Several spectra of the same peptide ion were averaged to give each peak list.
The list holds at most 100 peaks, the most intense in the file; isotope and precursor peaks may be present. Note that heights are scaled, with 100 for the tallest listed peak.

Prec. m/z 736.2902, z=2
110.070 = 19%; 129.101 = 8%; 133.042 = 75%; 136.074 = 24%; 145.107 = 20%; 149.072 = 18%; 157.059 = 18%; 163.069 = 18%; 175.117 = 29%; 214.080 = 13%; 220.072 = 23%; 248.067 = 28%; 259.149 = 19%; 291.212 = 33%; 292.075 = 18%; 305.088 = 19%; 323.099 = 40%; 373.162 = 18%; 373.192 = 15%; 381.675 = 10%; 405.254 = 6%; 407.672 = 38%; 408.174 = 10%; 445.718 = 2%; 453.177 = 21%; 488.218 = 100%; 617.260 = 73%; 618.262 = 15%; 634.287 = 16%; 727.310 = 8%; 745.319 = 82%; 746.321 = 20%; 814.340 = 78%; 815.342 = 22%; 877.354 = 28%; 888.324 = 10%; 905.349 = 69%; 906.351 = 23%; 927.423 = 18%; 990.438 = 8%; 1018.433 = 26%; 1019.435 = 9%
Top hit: [+144.1021]-NNDEQC[+57.0215]LMC[+57.0215]SG (confident, 99%)
Elemental formula: C52[13C]3H90N17[15N]O23S3 | Matched intensity: 65% | Bonds covered: 9 of 10 | Residues whose order the peaks leave open: S10-G11
Peak annotations:
- 163.069: y2
- 323.099: y3
- 259.149: b1
- 373.192: b2
- 488.218: b3
- 617.260: b4
- 745.319: b5
- 905.349: b6
- 1018.433: b7
- 305.088: y3-H2O
- 727.310: b5-H2O
- 888.324: b6-NH3
- 877.354: a6
- 990.438: a7
- 220.072: C[+57.0215]S-CO internal
- 248.067: C[+57.0215]S internal
- 292.075: MC[+57.0215] internal
- 133.042: imm C(cam)
- 145.107: tag ion
- 618.262: b4+i
- 746.321: b5+i
- 906.351: b6+i
- 1019.435: b7+i

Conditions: The material is from Plasmodium falciparum. Ions fragmented via HCD.